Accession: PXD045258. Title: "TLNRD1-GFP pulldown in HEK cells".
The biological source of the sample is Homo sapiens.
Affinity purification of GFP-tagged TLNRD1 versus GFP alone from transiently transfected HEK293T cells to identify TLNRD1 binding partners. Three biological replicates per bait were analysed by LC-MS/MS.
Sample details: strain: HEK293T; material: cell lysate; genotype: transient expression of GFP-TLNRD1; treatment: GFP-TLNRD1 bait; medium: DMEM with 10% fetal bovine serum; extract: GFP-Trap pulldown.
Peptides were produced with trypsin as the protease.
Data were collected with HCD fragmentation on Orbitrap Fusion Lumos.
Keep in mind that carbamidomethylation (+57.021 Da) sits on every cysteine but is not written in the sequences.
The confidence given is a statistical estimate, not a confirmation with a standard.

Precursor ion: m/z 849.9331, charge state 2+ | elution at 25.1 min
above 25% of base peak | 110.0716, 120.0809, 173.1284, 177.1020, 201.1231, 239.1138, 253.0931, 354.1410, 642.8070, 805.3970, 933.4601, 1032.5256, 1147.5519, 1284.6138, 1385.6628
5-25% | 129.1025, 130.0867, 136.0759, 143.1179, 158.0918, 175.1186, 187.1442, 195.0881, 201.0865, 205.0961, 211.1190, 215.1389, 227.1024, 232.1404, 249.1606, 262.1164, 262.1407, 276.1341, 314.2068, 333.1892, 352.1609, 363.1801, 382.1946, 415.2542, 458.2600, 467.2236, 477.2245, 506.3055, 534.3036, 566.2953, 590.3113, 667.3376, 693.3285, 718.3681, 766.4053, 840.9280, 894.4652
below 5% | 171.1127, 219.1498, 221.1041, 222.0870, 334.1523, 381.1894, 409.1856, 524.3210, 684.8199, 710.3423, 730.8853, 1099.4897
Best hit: SILTHDVQSQLNMGR 99%
Modified residues: none | Molecular formula: C70H119N23O24S | Theoretical neutral mass: 1697.8519 Da | Mass error: -0.2 ppm | Cleavages seen: 13 of 14 | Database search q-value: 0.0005 | Protein: Talin rod domain-containing protein 1 (TLNRD1, Q9H1K6) | Protein's organism: Homo sapiens
Assigned peaks: 110.0716 = imm H; 158.0918 = y1-NH3; 173.1284 = a2; 175.1186 = y1; 187.1442 = internal LT-CO; 201.1231 = b2; 211.1190 = internal TH-CO; 215.1389 = internal LT; 221.1041 = internal TH-H2O; 232.1404 = y2; 239.1138 = internal TH; 253.0931 = internal HD; 314.2068 = b3; 352.1609 = internal HDV; 354.1410 = internal THD; 363.1801 = y3; 415.2542 = b4; 467.2236 = internal LTHD; 477.2245 = y4; 534.3036 = b5-H2O; 590.3113 = y5; 642.8070 = y11++; 667.3376 = b6; 684.8199 = y12-NH3++; 693.3285 = y12++; 718.3681 = y6; 766.4053 = b7; 805.3970 = y7; 840.9280 = parent-H2O++; 894.4652 = b8; 933.4601 = y8; 1032.5256 = y9; 1147.5519 = y10; 1284.6138 = y11; 1385.6628 = y12